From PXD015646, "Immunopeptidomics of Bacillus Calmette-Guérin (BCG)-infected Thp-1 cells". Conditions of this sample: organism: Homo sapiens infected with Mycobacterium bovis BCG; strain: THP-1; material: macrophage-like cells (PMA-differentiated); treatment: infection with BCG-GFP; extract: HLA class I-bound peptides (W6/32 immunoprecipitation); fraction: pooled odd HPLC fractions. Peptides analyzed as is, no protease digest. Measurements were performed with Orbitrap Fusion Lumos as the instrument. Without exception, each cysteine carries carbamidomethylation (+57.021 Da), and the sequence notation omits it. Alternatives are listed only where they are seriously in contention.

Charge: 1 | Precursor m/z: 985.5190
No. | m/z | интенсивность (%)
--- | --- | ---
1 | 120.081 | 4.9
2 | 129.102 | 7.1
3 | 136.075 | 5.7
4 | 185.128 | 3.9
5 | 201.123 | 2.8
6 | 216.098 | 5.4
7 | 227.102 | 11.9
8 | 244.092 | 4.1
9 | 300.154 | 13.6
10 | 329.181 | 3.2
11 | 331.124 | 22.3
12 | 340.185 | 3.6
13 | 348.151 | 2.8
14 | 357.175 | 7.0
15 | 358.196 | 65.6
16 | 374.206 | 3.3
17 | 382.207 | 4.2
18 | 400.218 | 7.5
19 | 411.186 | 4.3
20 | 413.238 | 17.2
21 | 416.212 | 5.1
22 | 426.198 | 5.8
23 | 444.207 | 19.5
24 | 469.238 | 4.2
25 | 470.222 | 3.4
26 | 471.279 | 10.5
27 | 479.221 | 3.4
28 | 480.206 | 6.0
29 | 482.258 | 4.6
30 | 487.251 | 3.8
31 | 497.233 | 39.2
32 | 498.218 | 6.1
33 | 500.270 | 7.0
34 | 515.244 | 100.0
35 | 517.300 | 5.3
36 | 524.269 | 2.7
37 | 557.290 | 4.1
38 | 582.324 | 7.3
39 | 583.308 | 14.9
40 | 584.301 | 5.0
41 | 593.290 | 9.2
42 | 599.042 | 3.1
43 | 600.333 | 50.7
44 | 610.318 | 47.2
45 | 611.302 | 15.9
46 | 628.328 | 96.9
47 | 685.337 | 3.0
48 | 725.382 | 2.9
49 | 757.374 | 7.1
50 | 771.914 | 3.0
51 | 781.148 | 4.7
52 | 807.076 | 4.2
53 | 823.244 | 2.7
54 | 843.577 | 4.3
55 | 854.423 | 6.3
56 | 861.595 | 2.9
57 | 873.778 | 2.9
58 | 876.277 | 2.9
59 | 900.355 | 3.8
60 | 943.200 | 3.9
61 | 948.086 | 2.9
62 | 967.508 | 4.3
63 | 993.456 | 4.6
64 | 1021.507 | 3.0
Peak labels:
185.128	b2
201.123	int. LS
216.098	int. SQ
227.102	int. PE
244.092	int. QD
329.181	int. LSQ
331.124	int. SQD
340.185	y3-H2O
357.175	int. QDI
358.196	y3
382.207	b4-H2O
400.218	b4
444.207	int. LSQD
471.279	y4
487.251	a5
497.233	b5-H2O
498.218	b5-NH3
515.244	b5
600.333	a6
610.318	b6-H2O
611.302	b6-NH3
628.328	b6
725.382	b7
854.423	b8
967.508	parent-H2O
Leading candidate: ALSQDIPEI
Est. probability: 99%
Also possible: none found
Monoisotopic mass: 984.5128 Da
Precursor mass error: -1.1 ppm
Matched intensity: 73%
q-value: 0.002
Protein match: Enhancer of mRNA-decapping protein 4 (EDC4, Q6P2E9)
Location: 739-747
Neutral mass: 984.512 Da
Order taken from the database: A1-L2, S3-Q4